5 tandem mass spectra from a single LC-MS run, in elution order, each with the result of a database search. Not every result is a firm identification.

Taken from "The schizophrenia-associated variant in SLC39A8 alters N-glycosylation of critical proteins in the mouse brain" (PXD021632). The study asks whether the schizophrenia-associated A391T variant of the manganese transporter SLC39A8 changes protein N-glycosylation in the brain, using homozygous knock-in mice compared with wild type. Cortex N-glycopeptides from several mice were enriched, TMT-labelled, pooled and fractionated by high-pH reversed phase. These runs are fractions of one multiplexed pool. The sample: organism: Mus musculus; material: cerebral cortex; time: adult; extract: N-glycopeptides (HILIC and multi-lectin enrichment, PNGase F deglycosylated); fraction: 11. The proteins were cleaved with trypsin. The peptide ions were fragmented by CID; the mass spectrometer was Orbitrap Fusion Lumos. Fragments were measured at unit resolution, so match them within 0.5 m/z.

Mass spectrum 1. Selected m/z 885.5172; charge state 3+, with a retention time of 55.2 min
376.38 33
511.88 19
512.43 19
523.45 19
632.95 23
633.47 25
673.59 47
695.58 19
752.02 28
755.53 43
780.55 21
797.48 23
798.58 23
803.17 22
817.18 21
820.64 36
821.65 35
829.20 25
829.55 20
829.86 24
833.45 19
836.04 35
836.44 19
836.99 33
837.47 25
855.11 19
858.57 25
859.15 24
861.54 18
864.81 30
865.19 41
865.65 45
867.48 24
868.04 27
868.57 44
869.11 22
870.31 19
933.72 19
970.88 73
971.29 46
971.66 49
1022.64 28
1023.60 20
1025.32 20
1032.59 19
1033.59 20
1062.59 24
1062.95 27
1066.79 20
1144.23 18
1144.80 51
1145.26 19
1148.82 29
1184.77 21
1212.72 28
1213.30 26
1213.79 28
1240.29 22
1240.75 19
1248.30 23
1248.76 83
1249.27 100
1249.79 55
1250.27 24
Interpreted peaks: y1 at 376.38, b7++ at 511.88, b3 at 523.45, b9++ at 632.95, b5 at 780.55, b12++ at 797.48, y10++ at 817.18, y3 at 820.64, b13++ at 861.54, y4 at 933.72, b7 at 1022.64, b7 isotope at 1023.60, y14++ at 1066.79, y16++ at 1144.80, y6 at 1148.82
Interpretation: [TMT6plex]-HGVQELEIELQ[Deamidated]SQLSK[TMT6plex]K[TMT6plex]
Certainty: 0.55
Close rivals: [TMT6plex]-HGVQELEIELQSQLSK[TMT6plex]K[TMT6plex] via the M+1 peak (prob. 0.20); [TMT6plex]-HGVQELEIELQSQ[Deamidated]LSK[TMT6plex]K[TMT6plex] (prob. 0.10); [TMT6plex]-HGVQ[Deamidated]ELEIELQSQLSK[TMT6plex]K[TMT6plex] (prob. 0.10)

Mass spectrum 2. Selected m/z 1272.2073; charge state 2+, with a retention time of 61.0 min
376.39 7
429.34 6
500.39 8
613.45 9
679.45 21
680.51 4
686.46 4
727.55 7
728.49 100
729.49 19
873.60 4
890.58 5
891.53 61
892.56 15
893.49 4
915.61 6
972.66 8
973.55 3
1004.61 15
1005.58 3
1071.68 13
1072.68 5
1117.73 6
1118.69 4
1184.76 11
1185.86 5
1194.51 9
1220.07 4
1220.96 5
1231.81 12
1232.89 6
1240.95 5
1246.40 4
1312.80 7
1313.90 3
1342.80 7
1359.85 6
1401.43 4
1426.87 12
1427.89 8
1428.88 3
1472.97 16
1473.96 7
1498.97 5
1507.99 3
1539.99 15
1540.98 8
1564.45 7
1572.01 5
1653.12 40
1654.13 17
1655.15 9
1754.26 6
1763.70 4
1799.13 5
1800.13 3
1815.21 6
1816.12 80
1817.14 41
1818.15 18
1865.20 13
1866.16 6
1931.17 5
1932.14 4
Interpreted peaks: y1 at 376.39, b2 at 429.34, b3 at 500.39, b4 at 613.45, y4 at 679.45, b5 at 728.49, b5 isotope at 729.49, y6-H2O at 873.60, y6 at 891.53, y6 isotope at 892.56, b7 at 972.66, b7 isotope at 973.55, y7 at 1004.61, y7 isotope at 1005.58, b8 at 1071.68, b8 isotope at 1072.68, y8 at 1117.73, y8 isotope at 1118.69, b9 at 1184.76, b9 isotope at 1185.86, y9 at 1231.81, y9 isotope at 1232.89, b10 at 1312.80, b10 isotope at 1313.90, y10-NH3 at 1342.80, y10 at 1359.85, b11 at 1426.87, b11 isotope at 1427.89, y11 at 1472.97, y11 isotope at 1473.96, b12 at 1539.99, b12 isotope at 1540.98, y12 at 1572.01, b13 at 1653.12, b13 isotope at 1654.13, y14-NH3 at 1799.13, y14-NH3 isotope at 1800.13, y14 at 1816.12, y14 isotope at 1817.14, b15 at 1865.20, b15 isotope at 1866.16, y15 at 1931.17, y15 isotope at 1932.14
Interpretation: [TMT6plex]-QAALDPFVLQNLLPN[Deamidated]STDK[TMT6plex]
Certainty: 0.98
Close rivals: none
Formula: C109[13C]8H189N25[15N]2O35

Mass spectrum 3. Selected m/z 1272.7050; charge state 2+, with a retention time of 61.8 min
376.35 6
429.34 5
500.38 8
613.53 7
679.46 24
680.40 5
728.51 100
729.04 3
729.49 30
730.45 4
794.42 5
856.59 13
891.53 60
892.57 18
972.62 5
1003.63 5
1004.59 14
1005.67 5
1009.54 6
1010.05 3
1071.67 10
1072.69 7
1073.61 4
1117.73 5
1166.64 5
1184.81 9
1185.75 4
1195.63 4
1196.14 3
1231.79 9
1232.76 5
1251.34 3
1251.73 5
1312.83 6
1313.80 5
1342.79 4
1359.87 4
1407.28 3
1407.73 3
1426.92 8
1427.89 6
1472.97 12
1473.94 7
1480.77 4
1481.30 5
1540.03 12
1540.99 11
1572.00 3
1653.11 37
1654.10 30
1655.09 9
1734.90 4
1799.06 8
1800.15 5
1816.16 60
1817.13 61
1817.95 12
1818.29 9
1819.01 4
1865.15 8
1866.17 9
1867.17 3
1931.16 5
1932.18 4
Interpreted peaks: y1 at 376.35, b2 at 429.34, b3 at 500.38, b4 at 613.53, y4 at 679.46, y4 isotope at 680.40, b5 at 728.51, y5 at 794.42, y6 at 891.53, y6 isotope at 892.57, b7 at 972.62, y7 at 1004.59, y7 isotope at 1005.67, b8 at 1071.67, b8 isotope at 1072.69, y8 at 1117.73, b9 at 1184.81, b9 isotope at 1185.75, y9 at 1231.79, y9 isotope at 1232.76, b10 at 1312.83, b10 isotope at 1313.80, y10-NH3 at 1342.79, y10 at 1359.87, b11 at 1426.92, b11 isotope at 1427.89, y11 at 1472.97, y11 isotope at 1473.94, b12 at 1540.03, b12 isotope at 1540.99, y12 at 1572.00, b13 at 1653.11, b13 isotope at 1654.10, y14-NH3 at 1799.06, y14-NH3 isotope at 1800.15, y14 at 1816.16, y14 isotope at 1817.13, b15 at 1865.15, b15 isotope at 1866.17, y15 at 1931.16, y15 isotope at 1932.18
Interpretation: [TMT6plex]-QAALDPFVLQNLLPN[Deamidated]STDK[TMT6plex] via the M+1 peak
Certainty: 0.90
Close rivals: none
Formula: C109[13C]8H189N25[15N]2O35

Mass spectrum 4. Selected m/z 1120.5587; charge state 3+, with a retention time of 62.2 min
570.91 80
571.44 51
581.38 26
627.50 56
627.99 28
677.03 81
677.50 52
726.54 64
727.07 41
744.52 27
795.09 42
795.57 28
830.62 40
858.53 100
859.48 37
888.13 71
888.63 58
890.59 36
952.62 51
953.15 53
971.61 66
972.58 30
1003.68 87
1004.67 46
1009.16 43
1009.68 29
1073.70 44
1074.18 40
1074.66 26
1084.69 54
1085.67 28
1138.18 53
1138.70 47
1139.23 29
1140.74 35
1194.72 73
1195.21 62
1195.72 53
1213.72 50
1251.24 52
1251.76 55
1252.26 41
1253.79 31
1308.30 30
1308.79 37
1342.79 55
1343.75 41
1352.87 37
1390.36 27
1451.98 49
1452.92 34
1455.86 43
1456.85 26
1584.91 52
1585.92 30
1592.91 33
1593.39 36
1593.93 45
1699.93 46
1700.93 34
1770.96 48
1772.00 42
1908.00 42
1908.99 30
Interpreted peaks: b8++ at 570.91, y4 at 581.38, b9++ at 627.50, b10++ at 677.03, b11++ at 726.54, y5 at 744.52, b12++ at 795.09, b13++ at 830.62, b14++ at 888.13, b6 at 890.59, b15++ at 952.62, b16++ at 1009.16, b17++ at 1073.70, b18++ at 1138.18, b8 at 1140.74, b19++ at 1194.72, b20++ at 1251.24, b9 at 1253.79, b21++ at 1308.79, b10 at 1352.87, b22++ at 1390.36, b11 at 1451.98, b11 isotope at 1452.92, b25++ at 1593.39
Interpretation: [TMT6plex]-LAQMC[Carbamidomethyl]GLHIVVHADELEELIN[Deamidated]YYQDR
Certainty: 0.75
Close rivals: [TMT6plex]-LAQMC[Carbamidomethyl]GLHIVVHADELEELINYYQDR via the M+1 peak (prob. 0.15)
The extra dalton could be deamidation or an isotope peak.

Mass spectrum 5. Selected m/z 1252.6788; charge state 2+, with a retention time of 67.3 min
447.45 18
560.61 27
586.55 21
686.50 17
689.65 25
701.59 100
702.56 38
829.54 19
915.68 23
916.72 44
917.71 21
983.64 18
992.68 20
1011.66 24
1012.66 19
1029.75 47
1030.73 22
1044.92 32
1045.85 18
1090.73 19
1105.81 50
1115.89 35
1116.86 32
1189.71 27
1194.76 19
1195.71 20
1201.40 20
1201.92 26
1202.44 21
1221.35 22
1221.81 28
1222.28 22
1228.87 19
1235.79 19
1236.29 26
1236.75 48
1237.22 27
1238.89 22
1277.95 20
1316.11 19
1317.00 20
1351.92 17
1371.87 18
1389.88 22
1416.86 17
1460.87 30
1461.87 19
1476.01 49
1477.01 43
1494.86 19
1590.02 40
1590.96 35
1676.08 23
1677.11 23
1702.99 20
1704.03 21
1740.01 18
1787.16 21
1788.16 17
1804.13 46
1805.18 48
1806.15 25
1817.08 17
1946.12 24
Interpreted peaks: y2 at 447.45, y3 at 560.61, b3 at 586.55, y4 at 689.65, b4 at 701.59, b4 isotope at 702.56, b5 at 829.54, y6 at 915.68, b6 at 916.72, b6 isotope at 917.71, b7-H2O at 1011.66, b7 at 1029.75, b7 isotope at 1030.73, y7 at 1044.92, y7 isotope at 1045.85, y8 at 1115.89, b8 at 1189.71, y9 at 1228.87, y10 at 1316.11, b10-H2O at 1371.87, b10 at 1389.88, b11 at 1460.87, b11 isotope at 1461.87, y11 at 1476.01, y11 isotope at 1477.01, b12 at 1590.02, b12 isotope at 1590.96, y13 at 1676.08, y13 isotope at 1677.11, b13 at 1702.99, b13 isotope at 1704.03, y14-NH3 at 1787.16, y14-NH3 isotope at 1788.16, y14 at 1804.13, y14 isotope at 1805.18
Interpretation: [TMT6plex]-EVQN[Deamidated]QSIC[Carbamidomethyl]SLAELLELAK[TMT6plex]
Certainty: 0.90
Close rivals: [TMT6plex]-EVQ[Deamidated]NQSIC[Carbamidomethyl]SLAELLELAK[TMT6plex] (prob. 0.05)
Positional isomers that this scan does not fully resolve.
Formula: C103[13C]8H188N24[15N]2O36S